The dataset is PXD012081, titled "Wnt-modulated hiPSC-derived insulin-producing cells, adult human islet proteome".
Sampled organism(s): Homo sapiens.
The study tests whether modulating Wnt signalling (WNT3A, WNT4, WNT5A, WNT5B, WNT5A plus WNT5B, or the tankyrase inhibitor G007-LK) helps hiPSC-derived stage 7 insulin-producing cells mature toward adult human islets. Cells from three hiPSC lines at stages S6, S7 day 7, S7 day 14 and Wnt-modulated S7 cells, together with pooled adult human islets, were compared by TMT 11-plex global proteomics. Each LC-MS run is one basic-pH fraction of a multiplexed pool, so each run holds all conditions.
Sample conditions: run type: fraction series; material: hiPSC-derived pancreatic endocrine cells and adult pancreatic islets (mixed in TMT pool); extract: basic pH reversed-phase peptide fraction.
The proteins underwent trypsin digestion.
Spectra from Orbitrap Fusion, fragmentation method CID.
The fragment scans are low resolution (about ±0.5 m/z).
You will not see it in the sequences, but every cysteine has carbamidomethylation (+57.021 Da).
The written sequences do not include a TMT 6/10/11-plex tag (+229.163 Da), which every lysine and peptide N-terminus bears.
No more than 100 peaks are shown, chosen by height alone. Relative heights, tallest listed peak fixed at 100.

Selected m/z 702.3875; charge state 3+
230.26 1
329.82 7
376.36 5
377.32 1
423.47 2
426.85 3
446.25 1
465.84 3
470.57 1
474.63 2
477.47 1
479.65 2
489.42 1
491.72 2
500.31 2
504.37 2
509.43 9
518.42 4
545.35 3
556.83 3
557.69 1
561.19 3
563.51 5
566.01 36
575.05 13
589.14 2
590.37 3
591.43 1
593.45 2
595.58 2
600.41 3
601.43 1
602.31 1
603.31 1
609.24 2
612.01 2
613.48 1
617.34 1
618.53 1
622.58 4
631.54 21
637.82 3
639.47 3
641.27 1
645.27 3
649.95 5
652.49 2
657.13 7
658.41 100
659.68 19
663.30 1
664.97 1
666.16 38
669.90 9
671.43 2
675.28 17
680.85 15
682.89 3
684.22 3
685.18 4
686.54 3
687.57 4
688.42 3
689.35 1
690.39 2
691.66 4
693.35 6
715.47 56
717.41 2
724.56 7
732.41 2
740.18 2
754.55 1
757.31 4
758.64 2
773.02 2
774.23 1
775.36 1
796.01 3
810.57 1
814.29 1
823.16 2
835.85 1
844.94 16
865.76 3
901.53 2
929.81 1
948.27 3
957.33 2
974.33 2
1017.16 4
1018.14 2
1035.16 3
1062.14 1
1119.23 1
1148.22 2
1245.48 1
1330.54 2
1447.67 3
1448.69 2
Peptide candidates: {"ASEGASSESLLSVPGQK": "99%"}
Molecular formula: C84[13C]8H155N21[15N]2O32 | Cleavages seen: 9 of 16 | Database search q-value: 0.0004 | Source protein: DmX-like protein 2 (DMXL2, Q8TDJ6) | Protein's organism: Homo sapiens | Observed mass: 2104.141 Da | Residues the ladder does not order: A1-A5, S7-S9, G15-Q16
Annotation:
| m/z | ion |
|---|---|
| 329.82 | y4^2 |
| 376.36 | y1 |
| 377.32 | y1 iso1 |
| 465.84 | b8-18^2 |
| 509.43 | b9-18^2 |
| 518.42 | b9^2 |
| 566.01 | b10-18^2 |
| 575.05 | b10^2 |
| 631.54 | b11^2 |
| 645.27 | b5 |
| 658.41 | y4 |
| 666.16 | b12-18^2 |
| 675.28 | b12^2 |
| 687.57 | y11^2 |
| 715.47 | b13-18^2 |
| 724.56 | b13^2 |
| 732.41 | b6 |
| 773.02 | b14^2 |
| 1447.67 | b13 |
| 1448.69 | b13 iso1 |